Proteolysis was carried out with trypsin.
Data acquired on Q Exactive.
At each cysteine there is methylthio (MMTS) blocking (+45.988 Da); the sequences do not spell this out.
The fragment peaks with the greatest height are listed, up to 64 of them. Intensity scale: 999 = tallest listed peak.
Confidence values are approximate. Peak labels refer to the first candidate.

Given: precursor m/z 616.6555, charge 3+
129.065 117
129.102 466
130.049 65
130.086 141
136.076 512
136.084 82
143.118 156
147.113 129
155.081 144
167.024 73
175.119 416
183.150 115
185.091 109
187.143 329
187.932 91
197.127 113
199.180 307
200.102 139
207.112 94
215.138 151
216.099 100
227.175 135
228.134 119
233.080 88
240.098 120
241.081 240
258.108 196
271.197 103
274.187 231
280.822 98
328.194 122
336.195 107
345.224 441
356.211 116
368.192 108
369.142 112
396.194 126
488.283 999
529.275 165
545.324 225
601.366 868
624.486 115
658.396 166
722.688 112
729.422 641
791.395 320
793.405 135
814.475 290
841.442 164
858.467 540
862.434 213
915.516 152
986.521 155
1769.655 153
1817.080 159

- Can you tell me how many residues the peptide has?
  It has 16 residues.

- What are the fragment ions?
  y1+ +R 175.119
y2+ +V 274.187
y3+ +A 345.224
y4+ +E(+14.02) 488.283
y5+ +L 601.366
y6+ +Q 729.422
y7+ +E 858.467
y8+ +Q 986.521
b7+ 791.395
b7++ 396.194
b8+ +A 862.434
y3-NH3+ 328.194
y6-H2O++ 356.211
y7-NH3+ 841.442
int GA 129.065
int AQ 200.102
int QE-H2O 240.098
int QE 258.108
Y immonium 136.076

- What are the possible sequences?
  LKGAYEEAQEQLE(+14.02)AVR
Confidence: 0.90

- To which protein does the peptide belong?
  Myosin heavy chain, muscle-like (LOC103512418, A0A3Q0IZQ4), residues 790 to 805; number of other genes with the same peptide: 1.

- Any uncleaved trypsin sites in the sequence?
  The peptide has 1, after K2.

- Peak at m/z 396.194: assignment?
  The peak at m/z 396.194 is b7++: the first 7 residues (LKGAYEE), charge 2+.

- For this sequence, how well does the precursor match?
  Against the calculated m/z of 616.6548, the error is +1.2 ppm.